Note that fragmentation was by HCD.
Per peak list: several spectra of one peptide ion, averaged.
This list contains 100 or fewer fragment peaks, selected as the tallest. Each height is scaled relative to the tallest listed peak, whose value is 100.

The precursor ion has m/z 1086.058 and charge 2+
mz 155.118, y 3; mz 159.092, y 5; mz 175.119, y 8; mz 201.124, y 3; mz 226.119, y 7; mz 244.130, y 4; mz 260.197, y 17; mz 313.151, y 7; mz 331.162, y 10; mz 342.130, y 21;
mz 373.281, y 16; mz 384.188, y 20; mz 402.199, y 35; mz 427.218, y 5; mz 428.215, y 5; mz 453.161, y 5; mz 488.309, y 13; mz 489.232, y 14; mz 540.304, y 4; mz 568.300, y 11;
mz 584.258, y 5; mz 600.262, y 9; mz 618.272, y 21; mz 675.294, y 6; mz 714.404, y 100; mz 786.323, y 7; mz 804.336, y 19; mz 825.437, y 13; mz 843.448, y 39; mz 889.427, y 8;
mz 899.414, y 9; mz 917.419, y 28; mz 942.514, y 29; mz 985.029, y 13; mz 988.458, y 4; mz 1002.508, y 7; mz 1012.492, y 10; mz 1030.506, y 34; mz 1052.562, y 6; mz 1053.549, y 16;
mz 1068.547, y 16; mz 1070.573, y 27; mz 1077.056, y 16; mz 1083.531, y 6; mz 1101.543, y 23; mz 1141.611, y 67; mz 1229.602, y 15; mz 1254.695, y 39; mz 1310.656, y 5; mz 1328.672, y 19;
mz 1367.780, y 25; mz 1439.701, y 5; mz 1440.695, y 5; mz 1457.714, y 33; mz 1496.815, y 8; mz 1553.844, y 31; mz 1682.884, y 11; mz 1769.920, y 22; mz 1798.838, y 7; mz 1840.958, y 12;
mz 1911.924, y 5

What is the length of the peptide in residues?
20 residues in total.

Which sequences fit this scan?
SDKASEGELLAQVEPEDLIK
Reliability: secure

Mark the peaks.
244.130 is internal-DK, 260.197 is y2, 313.151 is b3-H2O, 331.162 is b3, 342.130 is internal-PED, 373.281 is y3, 384.188 is b4-H2O, 402.199 is b4, 428.215 is internal-AQVE, 488.309 is y4, 489.232 is b5, 568.300 is internal-PEDLI, 600.262 is b6-H2O, 618.272 is b6, 675.294 is b7, 714.404 is y6, 786.323 is b8-H2O, 804.336 is b8, 825.437 is y7-H2O, 843.448 is y7, 889.427 is a9, 899.414 is b9-H2O, 917.419 is b9, 942.514 is y8, 985.029 is y18++, 1002.508 is a10, 1012.492 is b10-H2O, 1030.506 is b10, 1052.562 is y9-H2O, 1053.549 is y9-NH3, 1070.573 is y9, 1077.056 is precursor-H2O++, 1083.531 is b11-H2O, 1101.543 is b11, 1141.611 is y10, 1229.602 is b12, 1254.695 is y11, 1310.656 is b13-H2O, 1328.672 is b13, 1367.780 is y12, 1439.701 is b14-H2O, 1440.695 is b14-NH3, 1457.714 is b14, 1496.815 is y13, 1553.844 is y14, 1682.884 is y15, 1769.920 is y16, 1798.838 is b17, 1840.958 is y17, 1911.924 is b18

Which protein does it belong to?
ATP-dependent Clp protease ATP-binding subunit ClpX (clpX, P0A6H1), residues 278 to 297.

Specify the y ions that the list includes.
y2, y3, y4, y6, y7, y8, y9, y10, y11, y12, y13, y14, y15, y16, y17 and y18.

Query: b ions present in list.
b3, b4, b5, b6, b7, b8, b9, b10, b11, b12, b13, b14, b17 and b18.